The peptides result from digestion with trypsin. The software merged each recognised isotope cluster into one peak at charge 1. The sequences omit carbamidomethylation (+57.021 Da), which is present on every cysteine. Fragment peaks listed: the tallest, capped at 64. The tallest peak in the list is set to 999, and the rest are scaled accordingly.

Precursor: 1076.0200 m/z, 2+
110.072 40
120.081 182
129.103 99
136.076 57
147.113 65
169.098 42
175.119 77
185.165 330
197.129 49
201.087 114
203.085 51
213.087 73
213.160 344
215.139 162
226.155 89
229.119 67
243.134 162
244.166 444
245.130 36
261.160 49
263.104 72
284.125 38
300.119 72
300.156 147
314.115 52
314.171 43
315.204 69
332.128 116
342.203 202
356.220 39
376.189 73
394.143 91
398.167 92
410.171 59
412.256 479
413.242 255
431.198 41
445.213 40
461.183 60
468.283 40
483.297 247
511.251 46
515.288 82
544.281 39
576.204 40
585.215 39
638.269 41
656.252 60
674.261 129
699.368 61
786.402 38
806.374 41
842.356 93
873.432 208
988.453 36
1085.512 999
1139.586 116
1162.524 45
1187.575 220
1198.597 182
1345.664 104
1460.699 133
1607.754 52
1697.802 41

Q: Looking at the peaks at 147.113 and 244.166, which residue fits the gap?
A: Difference 97.053, in line with proline (P) (residue mass 97.053).

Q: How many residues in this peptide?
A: Number of residues: 20.

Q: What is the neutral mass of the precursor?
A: 2150.025 Da, the result of (m/z minus 1.00728) times 2.

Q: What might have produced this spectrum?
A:
1) LVEAMFDFLPDSSSEAPAPK - 99%

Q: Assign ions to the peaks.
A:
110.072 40 n/a
120.081 182 immonium F
129.103 99 y_1-18
136.076 57 n/a
147.113 65 y_1
169.098 42 internal AP
175.119 77 n/a
185.165 330 a_2
197.129 49 n/a
201.087 114 internal EA
203.085 51 internal AM
213.087 73 internal PD
213.160 344 b_2
215.139 162 n/a
226.155 89 y_2-18
229.119 67 internal VE
243.134 162 n/a
244.166 444 y_2
245.130 36 n/a
261.160 49 internal FL
263.104 72 internal FD
284.125 38 n/a
300.119 72 internal PDS
300.156 147 internal VEA
314.115 52 internal EAM-18
314.171 43 n/a
315.204 69 y_3
332.128 116 internal EAM
342.203 202 b_3
356.220 39 n/a
376.189 73 internal DFL
394.143 91 internal MFD
398.167 92 n/a
410.171 59 internal FDF
412.256 479 y_4
413.242 255 b_4
431.198 41 internal VEAM
445.213 40 n/a
461.183 60 n/a
468.283 40 n/a
483.297 247 y_5
511.251 46 n/a
515.288 82 n/a
544.281 39 b_5
576.204 40 n/a
585.215 39 n/a
638.269 41 n/a
656.252 60 n/a
674.261 129 n/a
699.368 61 y_7
786.402 38 y_8
806.374 41 b_7
842.356 93 n/a
873.432 208 y_9
988.453 36 y_10
1085.512 999 y_11
1139.586 116 n/a
1162.524 45 n/a
1187.575 220 n/a
1198.597 182 y_12
1345.664 104 y_13
1460.699 133 y_14
1607.754 52 y_15
1697.802 41 n/a

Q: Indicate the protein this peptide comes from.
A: Myosin-VIIa isoform X1 (LOC118273718, A0A9R0ENE9, Spodoptera frugiperda), residues 934 to 953; it is shared, with other genes numbering 3.

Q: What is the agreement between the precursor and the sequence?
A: Error in ppm: +0.6 (calculated m/z 1076.0194).